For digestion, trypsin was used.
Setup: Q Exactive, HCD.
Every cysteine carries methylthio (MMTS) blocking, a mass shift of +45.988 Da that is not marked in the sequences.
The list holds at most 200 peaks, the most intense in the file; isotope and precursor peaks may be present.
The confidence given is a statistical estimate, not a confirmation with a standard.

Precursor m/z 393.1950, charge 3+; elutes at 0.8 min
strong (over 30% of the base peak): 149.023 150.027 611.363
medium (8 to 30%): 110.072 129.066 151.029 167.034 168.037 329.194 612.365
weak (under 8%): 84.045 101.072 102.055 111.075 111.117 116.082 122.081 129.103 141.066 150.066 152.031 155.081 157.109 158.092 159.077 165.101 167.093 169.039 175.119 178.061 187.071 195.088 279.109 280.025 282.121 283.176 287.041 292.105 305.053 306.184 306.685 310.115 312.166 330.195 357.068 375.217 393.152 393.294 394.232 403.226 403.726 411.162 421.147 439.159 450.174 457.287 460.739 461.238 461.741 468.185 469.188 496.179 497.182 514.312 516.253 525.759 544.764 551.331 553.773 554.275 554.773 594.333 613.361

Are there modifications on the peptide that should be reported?
Modifications to report: none.

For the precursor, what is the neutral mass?
Subtract 1.00728 from the m/z and multiply the result by 3: 1176.563 Da.

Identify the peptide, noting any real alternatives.
  AGEDGHPGKPGR (99%)

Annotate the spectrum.
175.119 [y(1) +R]; 329.194 [y(3) +PG]; 165.101 [y(3)^2]; 457.287 [y(4) +K]; 514.312 [y(5) +G]; 611.363 [y(6) +P]; 306.184 [y(6)^2]; 403.226 [y(8)^2 +GH]; 460.739 [y(9)^2 +D]; 553.773 [y(11)^2 +GE]; 129.066 [b(2) +AG]; 157.109 [y(1)-H2O]; 158.092 [y(1)-NH3]; 312.166 [y(3)-NH3]; 594.333 [y(6)-NH3]; 516.253 [y(10)-H2O^2]; 544.764 [y(11)-H2O^2]; 101.072 [a(2)]; 283.176 [int. PGK]; 310.115 [int. DGH]; 439.159 [int. EDGH]; 84.045 [Imm-E-H2O]; 102.055 [Imm-E]; 110.072 [Imm-H]; 111.075 [Imm-H isotope]; 306.685 [y(6)^2 isotope]; 330.195 [y(3) isotope]; 403.726 [y(8)^2 isotope]; 461.238 [y(9)^2 isotope]; 461.741 [y(9)^2 2nd isotope]; 554.275 [y(11)^2 isotope]; 554.773 [y(11)^2 2nd isotope]; 612.365 [y(6) isotope]

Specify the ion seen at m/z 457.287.
The annotation at m/z 457.287 is y(4), which stands for the last 4 residues (KPGR), charge 1+.

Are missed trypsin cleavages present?
None present.

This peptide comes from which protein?
Collagen alpha-2(I) chain (COL1A2, P08123), residues 141 to 152.